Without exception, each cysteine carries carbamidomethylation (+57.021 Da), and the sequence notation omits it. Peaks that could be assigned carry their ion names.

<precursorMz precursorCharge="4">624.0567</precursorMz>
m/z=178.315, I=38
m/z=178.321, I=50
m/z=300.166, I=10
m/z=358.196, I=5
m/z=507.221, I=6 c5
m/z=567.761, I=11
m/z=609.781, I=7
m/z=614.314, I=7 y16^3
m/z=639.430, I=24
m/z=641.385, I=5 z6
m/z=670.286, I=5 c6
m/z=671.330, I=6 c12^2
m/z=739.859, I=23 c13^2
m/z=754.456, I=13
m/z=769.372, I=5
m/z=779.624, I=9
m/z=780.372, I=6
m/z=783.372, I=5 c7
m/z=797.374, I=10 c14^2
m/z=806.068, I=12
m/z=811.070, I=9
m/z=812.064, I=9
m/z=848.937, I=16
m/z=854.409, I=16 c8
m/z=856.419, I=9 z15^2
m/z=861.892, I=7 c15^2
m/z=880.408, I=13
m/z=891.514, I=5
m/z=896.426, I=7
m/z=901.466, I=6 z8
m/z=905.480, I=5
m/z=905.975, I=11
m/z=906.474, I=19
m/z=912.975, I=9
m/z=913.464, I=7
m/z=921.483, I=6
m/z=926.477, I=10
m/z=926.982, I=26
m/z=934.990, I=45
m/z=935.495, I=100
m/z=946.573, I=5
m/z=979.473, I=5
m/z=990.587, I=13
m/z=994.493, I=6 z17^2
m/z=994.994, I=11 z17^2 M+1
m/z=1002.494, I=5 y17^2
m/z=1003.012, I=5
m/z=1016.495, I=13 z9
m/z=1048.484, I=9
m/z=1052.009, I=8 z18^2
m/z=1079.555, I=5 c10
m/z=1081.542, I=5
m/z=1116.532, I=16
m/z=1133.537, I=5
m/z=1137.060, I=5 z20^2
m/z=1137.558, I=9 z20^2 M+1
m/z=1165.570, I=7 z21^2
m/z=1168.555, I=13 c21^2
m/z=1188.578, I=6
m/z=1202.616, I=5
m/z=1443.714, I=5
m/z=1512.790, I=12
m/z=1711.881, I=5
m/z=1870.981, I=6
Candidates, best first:
  M(+15.99)GAVDYIAKPFDHDEMLQAVAR (prob. 99%)
Modifications: oxidation on M1 | Chemical formula: C109H169N29O34S2 | Monoisotopic mass: 2492.1828 Da | Share of listed intensity explained: 24% | Bonds covered: 14 of 21 | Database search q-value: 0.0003 | Order not fixed by the main ion series: A3-V4, K9-P10, F11-D12, L17-A21

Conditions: Experimental condition: organism: Homo sapiens; method: Orbitrap Fusion Lumos, trypsin digest, EThcD. Proteins were cut into peptides with trypsin. Frag. method: EThcD.